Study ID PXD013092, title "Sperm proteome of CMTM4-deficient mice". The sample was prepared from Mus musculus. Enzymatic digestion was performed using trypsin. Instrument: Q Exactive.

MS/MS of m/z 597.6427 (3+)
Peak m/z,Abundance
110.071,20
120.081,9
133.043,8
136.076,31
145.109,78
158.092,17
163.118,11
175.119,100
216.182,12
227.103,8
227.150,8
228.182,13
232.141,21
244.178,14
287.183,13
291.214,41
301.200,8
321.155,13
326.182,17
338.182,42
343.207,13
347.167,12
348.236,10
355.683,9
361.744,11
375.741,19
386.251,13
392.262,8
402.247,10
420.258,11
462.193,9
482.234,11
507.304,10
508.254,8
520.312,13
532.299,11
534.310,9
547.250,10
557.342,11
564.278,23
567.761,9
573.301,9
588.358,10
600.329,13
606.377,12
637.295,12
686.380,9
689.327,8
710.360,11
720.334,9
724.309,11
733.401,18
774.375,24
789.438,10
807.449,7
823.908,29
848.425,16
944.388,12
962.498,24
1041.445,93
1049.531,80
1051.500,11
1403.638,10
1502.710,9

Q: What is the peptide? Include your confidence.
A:
  (itraq4)-VFSK(itraq4)PGYC(cam)PEYR (0.99)

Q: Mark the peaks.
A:
y1	175.119
y2	338.182
y4	564.278
y5	724.309
y7	944.388
y8	1041.445
y11++	774.375
b1	244.178
b4++	375.741
b7++	534.310
y1-NH3	158.092
y2-NH3	321.155
y4-NH3	547.250
a1	216.182
internal-FSK(itraq4)	507.304
immonium F	120.081
immonium C(cam)	133.043
immonium Y	136.076
tag ion	145.109